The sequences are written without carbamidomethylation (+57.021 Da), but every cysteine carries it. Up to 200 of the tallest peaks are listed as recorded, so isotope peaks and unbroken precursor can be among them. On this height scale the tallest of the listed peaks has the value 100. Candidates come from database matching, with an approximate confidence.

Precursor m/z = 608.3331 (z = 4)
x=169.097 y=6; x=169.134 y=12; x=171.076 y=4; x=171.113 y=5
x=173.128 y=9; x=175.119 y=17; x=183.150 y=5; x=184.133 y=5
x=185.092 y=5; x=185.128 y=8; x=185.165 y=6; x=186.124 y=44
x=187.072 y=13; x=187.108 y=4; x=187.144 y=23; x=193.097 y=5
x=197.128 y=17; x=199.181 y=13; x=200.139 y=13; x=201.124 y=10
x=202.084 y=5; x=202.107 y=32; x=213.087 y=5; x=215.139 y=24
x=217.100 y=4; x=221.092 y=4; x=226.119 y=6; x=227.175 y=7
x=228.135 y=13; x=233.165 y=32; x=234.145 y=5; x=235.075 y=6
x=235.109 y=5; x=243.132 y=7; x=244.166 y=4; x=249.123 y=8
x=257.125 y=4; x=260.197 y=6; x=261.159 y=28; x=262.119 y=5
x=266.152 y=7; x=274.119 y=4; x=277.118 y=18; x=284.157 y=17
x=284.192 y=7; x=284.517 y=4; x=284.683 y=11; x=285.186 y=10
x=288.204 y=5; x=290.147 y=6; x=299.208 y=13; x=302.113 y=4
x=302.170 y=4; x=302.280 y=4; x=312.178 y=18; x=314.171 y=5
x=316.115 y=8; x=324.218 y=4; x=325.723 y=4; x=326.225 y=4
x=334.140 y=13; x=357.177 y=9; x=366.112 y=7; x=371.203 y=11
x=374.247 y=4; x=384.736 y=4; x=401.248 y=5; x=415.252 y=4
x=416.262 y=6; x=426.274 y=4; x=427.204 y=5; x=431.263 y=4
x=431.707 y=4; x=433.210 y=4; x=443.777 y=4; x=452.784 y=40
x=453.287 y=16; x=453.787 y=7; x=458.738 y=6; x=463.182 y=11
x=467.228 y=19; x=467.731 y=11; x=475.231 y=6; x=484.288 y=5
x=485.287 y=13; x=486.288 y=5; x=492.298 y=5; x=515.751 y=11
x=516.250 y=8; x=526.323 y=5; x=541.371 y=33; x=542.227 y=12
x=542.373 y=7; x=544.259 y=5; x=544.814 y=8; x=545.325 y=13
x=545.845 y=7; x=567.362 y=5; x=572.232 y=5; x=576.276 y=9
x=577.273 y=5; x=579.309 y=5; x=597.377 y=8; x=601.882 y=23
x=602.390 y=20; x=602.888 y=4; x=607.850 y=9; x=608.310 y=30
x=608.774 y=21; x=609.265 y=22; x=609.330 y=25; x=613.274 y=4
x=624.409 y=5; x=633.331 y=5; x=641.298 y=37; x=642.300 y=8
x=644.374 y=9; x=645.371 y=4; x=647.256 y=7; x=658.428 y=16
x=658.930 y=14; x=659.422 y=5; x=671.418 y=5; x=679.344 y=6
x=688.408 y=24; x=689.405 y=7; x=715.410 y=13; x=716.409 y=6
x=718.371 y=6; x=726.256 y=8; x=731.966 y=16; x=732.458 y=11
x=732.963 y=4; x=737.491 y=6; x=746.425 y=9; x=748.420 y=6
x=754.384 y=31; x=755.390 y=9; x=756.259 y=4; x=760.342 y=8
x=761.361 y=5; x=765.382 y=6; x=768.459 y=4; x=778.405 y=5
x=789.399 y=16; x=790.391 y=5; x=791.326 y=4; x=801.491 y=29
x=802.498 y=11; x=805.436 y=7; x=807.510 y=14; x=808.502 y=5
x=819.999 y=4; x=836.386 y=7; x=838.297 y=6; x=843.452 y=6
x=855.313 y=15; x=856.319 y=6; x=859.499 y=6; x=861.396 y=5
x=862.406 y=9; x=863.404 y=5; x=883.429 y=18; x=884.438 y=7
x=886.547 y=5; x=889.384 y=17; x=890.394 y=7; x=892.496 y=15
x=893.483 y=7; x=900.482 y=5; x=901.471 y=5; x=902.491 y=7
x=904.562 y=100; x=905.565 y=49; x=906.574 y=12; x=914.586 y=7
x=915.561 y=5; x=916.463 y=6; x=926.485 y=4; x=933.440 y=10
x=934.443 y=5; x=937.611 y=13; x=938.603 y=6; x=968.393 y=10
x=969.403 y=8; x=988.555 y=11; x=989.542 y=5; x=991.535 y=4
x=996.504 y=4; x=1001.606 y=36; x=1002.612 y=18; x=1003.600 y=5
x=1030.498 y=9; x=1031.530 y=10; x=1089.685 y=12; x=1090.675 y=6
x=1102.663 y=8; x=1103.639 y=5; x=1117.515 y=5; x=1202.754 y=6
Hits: {"VSM[Oxidation]YNDEIFIIGKPPILLHSK": "confident"}
Mods: oxidation on M3
Chemical formula: C113H180N26O31S
Error: +0.2 ppm
Explained intensity: 22%
Backbone bonds with an ion: 13 of 20
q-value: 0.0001
Protein's organism: Ectocarpus siliculosus
Stretches of unproven order: V1-S2, Y4-E7, G12-K13, P15-I16, S20-K21
Annotated peaks: 169.097 b2-H2O, 187.108 b2, 234.145 y2, 299.208 int IGK, 334.140 b3, 371.203 y3, 374.247 int IFI, 431.263 int FIIG, 433.210 b4-CH4SO, 443.777 y8-H2O 2+, 452.784 y8 2+, 453.287 y8 2+ isotope, 453.787 y8 2+ 2nd isotope, 484.288 y4, 597.377 y5, 601.882 y11 2+, 658.428 y12 2+, 658.930 y12 2+ isotope, 731.966 y13 2+, 791.326 b7-CH4SO, 807.510 y7, 838.297 b7-NH3, 855.313 b7, 856.319 b7 isotope, 886.547 y8-H2O, 904.562 y8, 905.565 y8 isotope, 906.574 y8 2nd isotope, 968.393 b8, 969.403 b8 isotope, 1089.685 y10, 1202.754 y11

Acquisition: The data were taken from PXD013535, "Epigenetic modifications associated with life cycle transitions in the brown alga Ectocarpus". Taxon: Ectocarpus siliculosus. Experimental condition: strain: Ec32; material: histones from isolated nuclei; extract: acid-extracted histones, SDS-PAGE gel band, protease digest. The protein sample was treated with trypsin for digestion. Fragmentation was carried out by HCD, with Q Exactive HF-X as the instrument.